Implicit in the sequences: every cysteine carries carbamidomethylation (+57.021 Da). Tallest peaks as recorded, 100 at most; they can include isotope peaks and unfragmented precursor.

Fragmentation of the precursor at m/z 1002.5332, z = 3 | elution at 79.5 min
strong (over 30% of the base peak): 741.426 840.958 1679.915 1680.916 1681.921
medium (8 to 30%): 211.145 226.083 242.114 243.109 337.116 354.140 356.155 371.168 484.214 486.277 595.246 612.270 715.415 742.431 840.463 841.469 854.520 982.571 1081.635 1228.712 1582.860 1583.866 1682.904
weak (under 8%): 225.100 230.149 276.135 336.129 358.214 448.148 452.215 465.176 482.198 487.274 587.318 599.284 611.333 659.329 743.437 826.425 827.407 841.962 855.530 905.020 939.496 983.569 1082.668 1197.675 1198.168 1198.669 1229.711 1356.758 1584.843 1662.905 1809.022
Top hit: (+42.01)-AQNQQPIFQTKPPEQFVQIPINIER
Certainty: high
Modifications: acetylation on the N-terminus; Formula: C136H213N37O40; Matched intensity: 83%; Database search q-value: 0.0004
Fragment assignments:
211.145: PI internal
230.149: TK internal
242.114: b2
243.109: QN internal
276.135: FQ internal
356.155: b3
358.214: PIF internal
371.168: QNQ internal
452.215: PPEQ internal
484.214: b4
587.318: PIFQT internal
595.246: b5-17
599.284: PPEQF internal
612.270: b5
715.415: PIFQTK internal
741.426: y6
742.431: y6 13C
743.437: y6 13C2
840.463: y14^2
840.958: y14^2 13C
854.520: y7
855.530: y7 13C
982.571: y8
983.569: y8 13C
1081.635: y9
1197.675: y20^2
1198.168: y20^2 13C
1198.669: y20^2 13C2
1228.712: y10
1229.711: y10 13C
1356.758: y11
1582.860: y13
1583.866: y13 13C
1662.905: y14-17
1679.915: y14
1680.916: y14 13C
1681.921: y14 13C2

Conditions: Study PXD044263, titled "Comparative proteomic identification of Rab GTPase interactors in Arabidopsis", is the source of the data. The sample under study is from Arabidopsis thaliana. Sample details: strain: Col-0; material: roots; treatment: naphthyl acetic acid; dose: 5 µM; time: 3 days after treatment (17 days growth); medium: 0.3x Murashige and Skoog, 1% sucrose, liquid; extract: anti-GFP co-immunoprecipitation of crosslinked microsomes. Cleavage enzyme: trypsin. Instrument used: Q Exactive.